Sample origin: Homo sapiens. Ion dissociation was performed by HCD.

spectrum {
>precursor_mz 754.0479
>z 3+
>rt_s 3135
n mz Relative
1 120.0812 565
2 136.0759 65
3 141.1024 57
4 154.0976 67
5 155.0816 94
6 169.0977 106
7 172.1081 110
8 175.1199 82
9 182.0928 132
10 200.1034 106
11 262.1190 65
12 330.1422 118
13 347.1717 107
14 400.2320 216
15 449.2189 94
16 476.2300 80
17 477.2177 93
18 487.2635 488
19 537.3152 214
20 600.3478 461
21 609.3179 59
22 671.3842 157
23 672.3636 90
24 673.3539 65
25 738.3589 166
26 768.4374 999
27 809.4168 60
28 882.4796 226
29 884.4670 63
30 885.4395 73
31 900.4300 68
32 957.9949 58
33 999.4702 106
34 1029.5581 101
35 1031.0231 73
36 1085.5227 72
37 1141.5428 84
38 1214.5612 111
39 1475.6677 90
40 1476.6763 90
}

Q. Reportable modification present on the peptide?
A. None to report.

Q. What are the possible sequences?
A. QAFFPVHFQEFNPALSPQR
Assignment confidence: 99%

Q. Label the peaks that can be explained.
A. F immonium = 120.08, internal PA-28 = 141.10, internal PA = 169.10, a2 = 172.11, y1 = 175.12, b2-18 = 182.09, b2 = 200.10, internal FN = 262.12, b3-17 = 330.14, b3 = 347.17, y3 = 400.23, b4-18 = 476.23, b4-17 = 477.22, y4 = 487.26, y5 = 600.35, internal PVHFQ = 609.32, y6 = 671.38, internal PVHFQE = 738.36, y7 = 768.44, b7-18 = 809.42, y8 = 882.48, y9 = 1029.56, y17^2+ = 1031.02, b9-17 = 1085.52, b10-17 = 1214.56, b12-17 = 1475.67, b12-17 13C = 1476.68

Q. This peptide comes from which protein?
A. Chondroitin sulfate glucuronyltransferase (CHPF2, Q9P2E5), residues 616 to 634.

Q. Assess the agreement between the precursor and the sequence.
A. Calc. m/z 754.0481, error -0.3 ppm.

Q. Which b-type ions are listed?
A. b2 and b3.

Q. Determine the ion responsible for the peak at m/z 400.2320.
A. m/z 400.2320 corresponds to y3, i.e. the last 3 residues (PQR), charge 1+.